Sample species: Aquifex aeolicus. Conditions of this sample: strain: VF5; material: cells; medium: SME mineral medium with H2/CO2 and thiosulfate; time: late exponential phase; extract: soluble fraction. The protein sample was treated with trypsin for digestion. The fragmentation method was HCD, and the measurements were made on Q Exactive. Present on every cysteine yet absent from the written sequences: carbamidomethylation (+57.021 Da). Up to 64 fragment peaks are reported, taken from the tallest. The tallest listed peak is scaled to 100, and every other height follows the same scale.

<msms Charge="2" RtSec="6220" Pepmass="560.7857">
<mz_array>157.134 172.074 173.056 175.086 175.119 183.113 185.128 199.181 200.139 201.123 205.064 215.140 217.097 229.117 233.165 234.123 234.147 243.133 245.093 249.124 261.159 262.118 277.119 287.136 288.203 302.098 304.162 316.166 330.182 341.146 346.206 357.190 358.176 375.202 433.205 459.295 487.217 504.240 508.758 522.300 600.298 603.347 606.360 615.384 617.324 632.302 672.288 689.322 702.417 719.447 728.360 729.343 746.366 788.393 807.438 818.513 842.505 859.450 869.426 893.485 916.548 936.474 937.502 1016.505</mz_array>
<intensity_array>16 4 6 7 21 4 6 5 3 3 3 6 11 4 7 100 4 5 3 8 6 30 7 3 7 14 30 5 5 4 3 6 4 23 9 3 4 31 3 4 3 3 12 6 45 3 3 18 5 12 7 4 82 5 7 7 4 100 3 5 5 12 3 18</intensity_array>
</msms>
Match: NFLELAEER 0.99
Modifications: none; Calculated monoisotopic mass: 1119.5560 Da; Share of listed intensity explained: 69%; Bonds covered: 7 of 8; Source protein: Anthranilate synthase component II (trpG, O66825); Species: Aquifex aeolicus; Observed mass: 1119.557 Da; Residues whose order the peaks leave open: N1-F2
Fragment annotation: internal LA-CO (157.134), y1+ (175.119), internal LA (185.128), internal LE-CO (215.140), internal FL-CO (233.165), a2+ (234.123), internal LE (243.133), b2-NH3+ (245.093), internal FL (261.159), b2+ (262.118), y2-NH3+ (287.136), y2+ (304.162), b3-H2O+ (357.190), b3-NH3+ (358.176), b3+ (375.202), y3+ (433.205), b4-NH3+ (487.217), b4+ (504.240), b5-NH3+ (600.298), b5+ (617.324), y6-H2O+ (728.360), y6-NH3+ (729.343), y6+ (746.366), y7+ (859.450)